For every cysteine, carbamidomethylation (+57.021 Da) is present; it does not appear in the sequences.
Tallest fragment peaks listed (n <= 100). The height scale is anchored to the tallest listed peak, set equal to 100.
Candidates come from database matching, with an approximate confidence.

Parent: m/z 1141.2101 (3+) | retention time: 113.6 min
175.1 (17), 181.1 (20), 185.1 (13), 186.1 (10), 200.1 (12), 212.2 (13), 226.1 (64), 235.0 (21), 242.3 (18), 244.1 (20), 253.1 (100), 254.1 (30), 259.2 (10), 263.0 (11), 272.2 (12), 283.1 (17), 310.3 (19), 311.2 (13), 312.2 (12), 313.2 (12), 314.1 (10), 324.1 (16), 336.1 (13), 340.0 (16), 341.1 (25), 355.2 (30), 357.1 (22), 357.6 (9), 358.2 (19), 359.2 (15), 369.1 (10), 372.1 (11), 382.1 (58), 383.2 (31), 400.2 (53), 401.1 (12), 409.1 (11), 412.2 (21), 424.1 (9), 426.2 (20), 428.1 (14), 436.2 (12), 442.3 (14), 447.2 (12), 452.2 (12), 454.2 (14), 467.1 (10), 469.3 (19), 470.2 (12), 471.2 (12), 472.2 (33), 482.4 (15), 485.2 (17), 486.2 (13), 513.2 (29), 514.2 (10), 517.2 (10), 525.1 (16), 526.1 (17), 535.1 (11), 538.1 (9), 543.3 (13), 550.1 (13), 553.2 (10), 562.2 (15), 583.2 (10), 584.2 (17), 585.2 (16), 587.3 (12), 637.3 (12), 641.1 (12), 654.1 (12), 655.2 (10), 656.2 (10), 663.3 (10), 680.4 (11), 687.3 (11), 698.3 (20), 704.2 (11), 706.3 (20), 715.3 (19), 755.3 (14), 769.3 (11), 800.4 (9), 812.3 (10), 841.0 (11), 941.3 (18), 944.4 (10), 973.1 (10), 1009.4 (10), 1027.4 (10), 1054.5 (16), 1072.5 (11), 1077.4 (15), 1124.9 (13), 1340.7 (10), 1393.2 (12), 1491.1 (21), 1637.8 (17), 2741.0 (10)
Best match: HDFIANGGELKPQENPNAQAIQDDLKDIDSE
Confidence: high, 99%
Alternatives: none
PTMs: none | Chemical formula: C145H225N41O55 | Theoretical neutral mass: 3420.6070 Da | Precursor mass error: +0.4 ppm | Share of listed intensity explained: 27% | Bonds covered: 14 of 30 | Source protein: Intermembrane phospholipid transport system lipoprotein MlaA (mlaA, P76506) | Residues: 221-251 | Protein's organism: Escherichia coli | Observed mass: 3420.608 Da | Order not fixed by the main ion series: H1-D2, K11-P12, Q13-E14, N15-L25, K26-D29
Interpreted peaks: 253.1: b2, 382.1: b3-H2O, 400.2: b3, 513.2: b4, 235.0: y2, 706.3: y6, 698.3: b6, 584.2: b5, 1637.8: b30^2+, 1054.5: b10, 755.3: b7, 471.2: b9^2+, 401.1: b3 isotope, 680.4: b6-H2O, 1072.5: y19^2+, 372.1: a3, 769.3: b14^2+, 812.3: b8, 514.2: b4 isotope

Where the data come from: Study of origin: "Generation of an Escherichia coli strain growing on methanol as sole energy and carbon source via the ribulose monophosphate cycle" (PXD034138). Sample: Escherichia coli. The sample: material: cells. Enzymatic digestion was performed using trypsin. Spectra were acquired on Orbitrap Fusion Lumos. Fragment tolerance: 0.5 m/z.